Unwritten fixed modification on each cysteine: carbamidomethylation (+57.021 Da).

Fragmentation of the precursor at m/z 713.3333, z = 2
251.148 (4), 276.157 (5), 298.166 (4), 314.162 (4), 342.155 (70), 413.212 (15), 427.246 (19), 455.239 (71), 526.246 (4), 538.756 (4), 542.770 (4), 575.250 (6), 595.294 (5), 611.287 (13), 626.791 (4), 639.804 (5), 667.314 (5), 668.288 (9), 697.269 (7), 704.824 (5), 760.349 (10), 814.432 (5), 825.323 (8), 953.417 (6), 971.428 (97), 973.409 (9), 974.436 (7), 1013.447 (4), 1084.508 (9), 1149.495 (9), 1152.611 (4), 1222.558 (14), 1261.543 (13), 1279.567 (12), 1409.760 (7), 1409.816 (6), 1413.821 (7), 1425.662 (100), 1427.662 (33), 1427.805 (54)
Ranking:
1. FGHLPDQSMHEK - high
Calculated mass: 1424.6507 Da | Share of listed intensity explained: 68% | Bond coverage: 8 of 11 | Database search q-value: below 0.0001 | Protein's organism: Caulobacter vibrioides
Ions assigned:
int. HL	251.148
y2	276.157
a3	314.162
b3	342.155
y3	413.212
a4	427.246
b4	455.239
y4-H2O	526.246
y10++	611.287
y11++	639.804
b6	667.314
p-NH3++	704.824
y8-H2O	953.417
y8	971.428
b9	1013.447
y9	1084.508
b11-H2O	1261.543
b11	1279.567
p	1425.662

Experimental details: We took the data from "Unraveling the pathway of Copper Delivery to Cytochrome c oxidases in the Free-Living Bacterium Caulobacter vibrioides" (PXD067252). Derived from Caulobacter vibrioides NA1000. Sample conditions: strain: NA1000; material: whole cells. The peptides result from digestion with trypsin. Note that the instrument was timsTOF Pro.